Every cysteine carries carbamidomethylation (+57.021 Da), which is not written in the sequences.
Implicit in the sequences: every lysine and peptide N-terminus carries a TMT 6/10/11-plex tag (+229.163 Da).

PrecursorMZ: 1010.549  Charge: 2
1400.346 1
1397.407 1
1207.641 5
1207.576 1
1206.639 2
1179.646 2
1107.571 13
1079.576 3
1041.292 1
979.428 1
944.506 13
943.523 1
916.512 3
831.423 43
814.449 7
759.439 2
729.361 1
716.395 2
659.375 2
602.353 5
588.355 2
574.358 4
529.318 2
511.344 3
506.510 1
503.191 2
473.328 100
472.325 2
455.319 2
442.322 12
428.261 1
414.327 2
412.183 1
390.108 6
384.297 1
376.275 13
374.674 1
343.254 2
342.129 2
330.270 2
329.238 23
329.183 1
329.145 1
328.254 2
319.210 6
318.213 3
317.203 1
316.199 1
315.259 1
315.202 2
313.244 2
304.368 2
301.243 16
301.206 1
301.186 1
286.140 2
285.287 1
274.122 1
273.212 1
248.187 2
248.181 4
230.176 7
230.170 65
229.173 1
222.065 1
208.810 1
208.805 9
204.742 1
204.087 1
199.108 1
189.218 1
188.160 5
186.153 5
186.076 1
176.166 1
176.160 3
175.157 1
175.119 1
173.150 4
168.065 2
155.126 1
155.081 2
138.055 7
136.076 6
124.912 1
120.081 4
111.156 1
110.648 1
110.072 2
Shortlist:
1) VLCGGDIYVPEDPK | 0.99
Chemical formula: C85[13C]8H148N18[15N]2O27S; Bond coverage: 12 of 13; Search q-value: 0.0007; From protein: 4-trimethylaminobutyraldehyde dehydrogenase (ALDH9A1, P49189); Location: 353-366; Precursor neutral mass: 2019.083 Da; Order not shown by the fragments: P10-E11
Ions assigned: 136.076 = immonium Y | 230.170 = whole tag | 274.122 = int(LC) | 286.140 = int(GDI) | 301.243 = a1+ | 329.238 = b1+ | 342.129 = int(PED) | 376.275 = y1+ | 390.108 = int(CGGD) | 414.327 = a2+ | 442.322 = b2+ | 455.319 = y2-H2O+ | 473.328 = y2+ | 574.358 = a3+ | 588.355 = y3+ | 602.353 = b3+ | 659.375 = b4+ | 716.395 = b5+ | 814.449 = y5+ | 831.423 = b6+ | 916.512 = a7+ | 944.506 = b7+ | 1079.576 = a8+ | 1107.571 = b8+ | 1206.639 = b9+

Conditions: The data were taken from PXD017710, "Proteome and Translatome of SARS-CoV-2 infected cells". Species: Homo sapiens. Sample details: run type: fraction series; material: cells; fraction: 4. Digestion: trypsin. Acquisition details: instrument Q Exactive HF, fragmentation HCD.